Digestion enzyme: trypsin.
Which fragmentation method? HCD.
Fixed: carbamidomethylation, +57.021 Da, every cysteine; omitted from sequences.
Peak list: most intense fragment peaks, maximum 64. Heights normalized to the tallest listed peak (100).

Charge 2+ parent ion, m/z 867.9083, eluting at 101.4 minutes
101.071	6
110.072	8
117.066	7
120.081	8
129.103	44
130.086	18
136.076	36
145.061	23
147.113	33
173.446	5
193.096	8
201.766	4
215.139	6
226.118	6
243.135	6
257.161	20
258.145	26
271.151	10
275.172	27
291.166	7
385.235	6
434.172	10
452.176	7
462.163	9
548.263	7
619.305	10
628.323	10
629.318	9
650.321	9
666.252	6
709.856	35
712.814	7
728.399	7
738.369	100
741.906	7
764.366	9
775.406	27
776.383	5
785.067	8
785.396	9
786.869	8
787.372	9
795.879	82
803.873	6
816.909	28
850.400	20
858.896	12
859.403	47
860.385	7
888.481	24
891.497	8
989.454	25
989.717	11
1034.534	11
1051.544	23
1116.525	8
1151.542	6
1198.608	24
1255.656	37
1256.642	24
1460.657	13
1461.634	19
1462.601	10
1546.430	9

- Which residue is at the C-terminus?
  K, that is, lysine.

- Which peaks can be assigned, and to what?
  {"y_13^2": 738.369, "y_14^2": 795.879, "parent-NH3^2": 859.403, "y_1-H2O": 129.103, "y_11": 1255.656, "imm. Y": 136.076, "y_12^2": 709.856, "y_1": 147.113, "y_2": 275.172, "y_7": 775.406, "y_2-NH3": 258.145, "y_10": 1198.608, "y_8": 888.481, "y_9": 1051.544, "b_2": 145.061, "y_2-H2O": 257.161, "y_1-NH3": 130.086, "b_14": 1460.657, "parent-H2O^2": 858.896, "y_9-NH3": 1034.534, "y_6": 619.305, "y_11^2": 628.323, "y_14-NH3^2": 787.372, "b_5-H2O": 462.163, "imm. F": 120.081, "b_10": 1116.525, "y_14-H2O^2": 786.869, "y_5": 548.263, "a_2": 117.066, "imm. Q": 101.071, "b_7-H2O": 666.252}

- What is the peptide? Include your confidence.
  GSN(deam)GYGFYLRAGSEQK
Reliability: 0.99

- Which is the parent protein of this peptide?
  Na(+)/H(+) exchange regulatory cofactor NHE-RF3 (PDZK1, Q5T2W1), residues 249 to 264 (shared; other genes: 1).

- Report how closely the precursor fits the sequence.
  Calculation gives m/z 867.9077, hence an error of +0.7 ppm.

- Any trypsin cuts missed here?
  The number of missed sites is 1: after R10.